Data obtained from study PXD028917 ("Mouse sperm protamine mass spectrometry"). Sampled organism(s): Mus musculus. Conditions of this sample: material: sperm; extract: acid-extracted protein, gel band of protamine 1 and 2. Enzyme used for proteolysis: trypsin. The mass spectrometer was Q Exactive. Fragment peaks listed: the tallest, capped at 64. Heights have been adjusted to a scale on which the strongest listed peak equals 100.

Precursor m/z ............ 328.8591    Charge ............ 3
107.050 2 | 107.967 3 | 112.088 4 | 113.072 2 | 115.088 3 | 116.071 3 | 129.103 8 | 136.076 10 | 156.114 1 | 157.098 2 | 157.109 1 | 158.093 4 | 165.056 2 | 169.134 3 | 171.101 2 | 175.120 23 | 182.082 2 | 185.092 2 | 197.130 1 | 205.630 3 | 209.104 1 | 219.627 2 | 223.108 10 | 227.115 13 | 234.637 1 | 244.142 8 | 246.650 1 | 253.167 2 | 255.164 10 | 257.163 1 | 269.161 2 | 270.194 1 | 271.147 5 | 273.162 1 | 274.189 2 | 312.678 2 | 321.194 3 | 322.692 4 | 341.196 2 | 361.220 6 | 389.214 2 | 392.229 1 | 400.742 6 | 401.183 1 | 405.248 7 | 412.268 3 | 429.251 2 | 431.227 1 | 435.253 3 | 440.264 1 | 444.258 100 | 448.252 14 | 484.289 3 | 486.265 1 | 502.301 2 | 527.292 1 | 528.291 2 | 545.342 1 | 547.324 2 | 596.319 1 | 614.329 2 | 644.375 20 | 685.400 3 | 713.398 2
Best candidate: PSRPVSSVR
Match probability: 0.99
Modifications: none; Share of listed intensity explained: 65%; Cleavages seen: 8 of 8; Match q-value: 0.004; Species: Mus musculus
Ions assigned: 112.09 is imm. R-NH3, 157.10 is a2, 157.11 is y1-H2O, 158.09 is y1-NH3, 169.13 is internal-PV-CO, 171.10 is b3^2+, 175.12 is y1, 185.09 is b2, 197.13 is internal-PV, 219.63 is b4^2+, 244.14 is internal-SR, 257.16 is y2-NH3, 269.16 is b5^2+, 274.19 is y2, 312.68 is b6^2+, 322.69 is y6^2+, 341.20 is b3, 361.22 is y3, 392.23 is y7-NH3^2+, 400.74 is y7^2+, 431.23 is y4-NH3, 435.25 is y8-H2O^2+, 440.26 is internal-SRPV, 444.26 is y8^2+, 448.25 is y4, 547.32 is y5, 644.38 is y6